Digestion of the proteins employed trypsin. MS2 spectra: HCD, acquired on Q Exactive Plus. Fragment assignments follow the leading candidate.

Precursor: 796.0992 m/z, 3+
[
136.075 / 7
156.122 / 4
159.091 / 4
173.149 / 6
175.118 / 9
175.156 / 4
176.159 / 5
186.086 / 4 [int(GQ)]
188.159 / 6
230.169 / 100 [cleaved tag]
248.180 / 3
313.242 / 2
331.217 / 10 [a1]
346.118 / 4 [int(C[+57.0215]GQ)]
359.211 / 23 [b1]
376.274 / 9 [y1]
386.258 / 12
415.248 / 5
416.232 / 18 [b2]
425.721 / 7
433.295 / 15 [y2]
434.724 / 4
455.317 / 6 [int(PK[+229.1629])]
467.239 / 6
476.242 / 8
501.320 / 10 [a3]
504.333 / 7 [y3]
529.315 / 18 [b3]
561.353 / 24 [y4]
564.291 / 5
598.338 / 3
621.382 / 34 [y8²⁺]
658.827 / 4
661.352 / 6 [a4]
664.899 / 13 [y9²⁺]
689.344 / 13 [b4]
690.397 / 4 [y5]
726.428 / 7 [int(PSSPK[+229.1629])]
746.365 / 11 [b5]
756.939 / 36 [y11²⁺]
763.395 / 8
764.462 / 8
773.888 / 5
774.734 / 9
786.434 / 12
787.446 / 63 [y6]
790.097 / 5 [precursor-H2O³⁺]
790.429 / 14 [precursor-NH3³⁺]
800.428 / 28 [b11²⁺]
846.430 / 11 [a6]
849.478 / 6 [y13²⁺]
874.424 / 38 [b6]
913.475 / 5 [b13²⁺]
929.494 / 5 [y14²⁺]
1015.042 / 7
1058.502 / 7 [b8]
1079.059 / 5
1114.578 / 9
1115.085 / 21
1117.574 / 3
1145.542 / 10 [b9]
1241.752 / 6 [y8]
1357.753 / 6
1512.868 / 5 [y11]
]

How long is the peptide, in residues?
The peptide has 17 residues.

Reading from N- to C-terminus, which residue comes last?
Lysine (K)

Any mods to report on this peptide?
Yes, the peptide is modified: a TMT 6/10/11-plex tag on the N-terminus, carbamidomethylation on C4, a TMT 6/10/11-plex tag on K11 and a TMT 6/10/11-plex tag on K17.

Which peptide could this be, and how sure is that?
[+229.1629]-EGLC[+57.0215]GQPSSPK[+229.1629]PEGAGK[+229.1629], probability 99%